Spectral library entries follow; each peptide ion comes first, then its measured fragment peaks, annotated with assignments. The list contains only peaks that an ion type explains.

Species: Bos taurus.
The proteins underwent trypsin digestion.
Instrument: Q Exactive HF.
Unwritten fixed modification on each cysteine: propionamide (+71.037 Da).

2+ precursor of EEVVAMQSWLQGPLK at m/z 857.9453
* 129.102 (4) [y1-H2O]
* 130.086 (3) [y1-NH3]
* 147.113 (12) [y1]
* 171.113 (6) [int VA]
* 171.150 (9) [int VV-CO]
* 175.090 (3) [int AM-CO]
* 199.144 (9) [int VV]
* 203.084 (3) [int AM]
* 229.119 (6) [int EV]
* 231.098 (16) [a2]
* 241.082 (21) [b2-H2O]
* 259.092 (100) [b2]
* 270.181 (8) [int VVA]
* 302.151 (3) [int VAM]
* 328.189 (3) [int EVV]
* 340.149 (47) [b3-H2O]
* 347.135 (3) [int MQS]
* 357.249 (15) [y3]
* 358.160 (74) [b3]
* 399.220 (6) [int EVVA]
* 414.270 (58) [y4]
* 418.173 (3) [int AMQS]
* 439.216 (30) [b4-H2O]
* 457.230 (15) [b4]
* 500.272 (7) [a5]
* 510.256 (18) [b5-H2O]
* 525.304 (22) [y5-NH3]
* 528.262 (14) [b5]
* 542.330 (27) [y5]
* 655.412 (31) [y6]
* 659.310 (4) [b6]
* 841.488 (23) [y7]
* 928.522 (61) [y8]
* 1038.573 (5) [y9-H2O]
* 1039.562 (22) [y9-NH3]
* 1056.581 (38) [y9]
* 1170.597 (4) [y10-NH3]
* 1187.623 (52) [y10]
* 1258.660 (72) [y11]
* 1357.725 (29) [y12]
ID confidence: 99%

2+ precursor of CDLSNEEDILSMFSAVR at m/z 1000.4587
* 147.058 (18) [a1]
* 175.119 (49) [y1]
* 201.122 (42) [int LS]
* 229.118 (26) [int DL]
* 274.187 (15) [y2]
* 290.079 (97) [b2]
* 345.224 (10) [y3]
* 358.158 (21) [int EDI]
* 403.163 (65) [b3]
* 432.254 (34) [y4]
* 579.321 (51) [y5]
* 710.361 (33) [y6]
* 716.247 (14) [b6-NH3]
* 733.279 (11) [b6]
* 797.396 (100) [y7]
* 910.478 (90) [y8]
* 1023.562 (44) [y9]
* 1138.593 (71) [y10]
* 1378.659 (14) [y12-H2O]
* 1396.663 (40) [y12]
* 1510.709 (37) [y13]
* 1580.710 (15) [y14-NH3]
* 1597.757 (57) [y14]
ID confidence: 99%

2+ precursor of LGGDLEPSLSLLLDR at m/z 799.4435
* 143.117 (3) [a2]
* 171.113 (7) [b2]
* 173.128 (3) [int SL-CO]
* 175.119 (13) [y1]
* 201.123 (5) [int SL]
* 215.139 (2) [int LE-CO]
* 228.134 (4) [b3]
* 229.117 (4) [int DL]
* 230.076 (6) [int GGD]
* 243.133 (6) [int LE]
* 286.140 (4) [int GDL]
* 290.149 (3) [y2]
* 315.165 (7) [a4]
* 343.161 (22) [b4]
* 403.229 (3) [y3]
* 428.249 (8) [a5]
* 456.246 (3) [b5]
* 507.299 (4) [y9++]
* 516.308 (4) [y4]
* 557.290 (5) [a6]
* 585.286 (6) [b6]
* 716.424 (6) [y6]
* 916.538 (3) [y8]
* 1013.597 (100) [y9]
* 1124.631 (3) [y10-H2O]
* 1125.619 (2) [y10-NH3]
* 1142.645 (15) [y10]
* 1255.708 (3) [y11]
ID confidence: 99%